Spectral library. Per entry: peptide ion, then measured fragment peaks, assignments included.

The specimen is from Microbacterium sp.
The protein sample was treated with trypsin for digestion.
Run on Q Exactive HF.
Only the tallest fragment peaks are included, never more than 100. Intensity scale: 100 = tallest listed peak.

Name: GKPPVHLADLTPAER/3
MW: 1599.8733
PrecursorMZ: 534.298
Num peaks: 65
120.082 1
126.055 1
129.103 100
130.087 2
132.081 2
136.077 6
139.086 2
141.102 6
147.113 2
158.093 1 y1-NH3
159.092 18
167.055 1
167.117 1
169.097 9 b2-NH3
169.133 1
170.060 4
175.119 14 y1
186.124 21 b2
187.087 1
195.113 2
214.097 4
221.092 1
237.135 3
239.095 1
240.097 2
251.151 3
258.109 1
266.152 1 b3-NH3
284.103 6
294.181 5 int(PPV)
301.130 5
302.481 1
312.177 1
334.188 2 int(PVH)
365.700 1
372.168 3
375.201 3 y3
398.183 1
403.246 1
411.246 1
426.177 2
431.239 9 int(PPVH)
455.222 1 y4-NH3
472.252 23 y4
512.295 8
516.333 1
544.325 4 int(PPVHL)
573.299 4 y5
615.360 1 int(PPVHLA)
625.377 5
686.385 7 y6
696.416 7
708.387 9 y13 2+
730.387 8
767.452 10
801.414 7 y7
843.472 4
872.455 12 y8
881.497 6
892.464 1
944.536 3
985.536 8 y9
1047.520 1
1122.598 6 y10
1221.675 2 y11
Confidence: 0.99

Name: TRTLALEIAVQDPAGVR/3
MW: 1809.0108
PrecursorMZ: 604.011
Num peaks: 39
129.103 35
130.066 8
130.087 7
136.076 51
143.118 6
147.113 11
155.081 6
159.092 7
171.150 10
175.119 31 y1
185.129 7
185.165 9
187.145 7
199.108 74
214.283 7
215.139 11
217.082 21
227.067 7
227.079 6
227.102 75
229.118 8
245.075 56
342.131 71
356.110 6
443.175 7
471.173 47
499.299 100 y5
543.327 7 b5
586.196 10
614.331 18 y6
656.410 12 b6
725.368 8 y7-NH3
742.389 34 y7
785.452 77 b7
841.445 12 y8
898.529 22 b8
905.463 6
912.490 8 y9
969.567 27 b9
Confidence: 0.99